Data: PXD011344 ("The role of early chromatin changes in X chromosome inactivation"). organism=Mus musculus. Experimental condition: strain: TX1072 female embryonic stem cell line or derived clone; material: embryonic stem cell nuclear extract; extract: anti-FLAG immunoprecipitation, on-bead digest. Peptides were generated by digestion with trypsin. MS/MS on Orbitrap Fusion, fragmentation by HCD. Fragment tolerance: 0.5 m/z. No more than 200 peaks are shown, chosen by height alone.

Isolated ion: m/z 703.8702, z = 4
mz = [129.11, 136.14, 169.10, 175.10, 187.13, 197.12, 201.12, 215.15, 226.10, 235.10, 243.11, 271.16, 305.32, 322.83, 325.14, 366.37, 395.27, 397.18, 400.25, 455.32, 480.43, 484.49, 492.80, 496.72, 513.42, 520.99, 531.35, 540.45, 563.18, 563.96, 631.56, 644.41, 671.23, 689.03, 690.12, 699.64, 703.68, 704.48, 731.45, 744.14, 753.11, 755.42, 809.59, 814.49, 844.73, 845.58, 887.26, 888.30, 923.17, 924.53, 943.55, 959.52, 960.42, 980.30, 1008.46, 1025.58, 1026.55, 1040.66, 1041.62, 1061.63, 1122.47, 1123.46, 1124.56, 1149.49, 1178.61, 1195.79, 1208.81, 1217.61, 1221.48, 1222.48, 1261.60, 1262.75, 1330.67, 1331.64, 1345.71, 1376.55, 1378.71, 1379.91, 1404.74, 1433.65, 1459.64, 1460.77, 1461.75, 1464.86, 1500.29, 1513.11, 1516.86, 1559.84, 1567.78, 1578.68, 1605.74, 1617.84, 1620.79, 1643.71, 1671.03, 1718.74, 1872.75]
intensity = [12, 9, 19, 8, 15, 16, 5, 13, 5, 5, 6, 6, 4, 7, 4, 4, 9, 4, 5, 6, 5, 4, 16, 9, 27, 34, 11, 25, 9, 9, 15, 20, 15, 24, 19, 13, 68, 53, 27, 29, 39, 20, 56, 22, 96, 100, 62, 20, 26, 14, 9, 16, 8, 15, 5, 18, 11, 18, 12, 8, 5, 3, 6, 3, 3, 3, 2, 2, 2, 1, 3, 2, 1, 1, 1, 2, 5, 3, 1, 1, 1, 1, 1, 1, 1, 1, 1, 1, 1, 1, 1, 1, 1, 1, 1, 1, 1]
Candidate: VGDKLLEVNGVALQDAEHHEAVEALR
Probability: 99%
Runners-up: none
PTMs: none | Monoisotopic mass: 2811.4515 Da | Precursor mass error: +0.1 ppm | Intensity explained: 40% | Cleavages seen: 13 of 25 | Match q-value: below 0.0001 | Protein's organism: Mus musculus | Measured neutral mass: 2811.452 Da | Residues whose order the peaks leave open: V1-K4, L5-E7, A16-E17, H19-L25
Fragment assignments:
mz,ion
844.73,y15²⁺
809.59,y14²⁺
753.11,y13²⁺
744.14,y13-H2O²⁺
513.42,b5 or b10²⁺
923.17,y17²⁺
689.03,y12²⁺
755.42,b7
1025.58,b10
980.30,y18²⁺
631.56,y11²⁺
924.53,y8
699.64,p-H2O⁴⁺
129.11,a2
1026.55,b10 isotope
531.35,y9²⁺
563.96,y15³⁺
563.18,b11²⁺
175.10,y1
1061.63,y9
271.16,y2-NH3
1124.56,b11
400.25,b4
1008.46,b10-NH3
1178.61,b12-NH3
1195.79,b12
1261.60,y11
1376.55,y12
1262.75,y11 isotope
1617.84,y14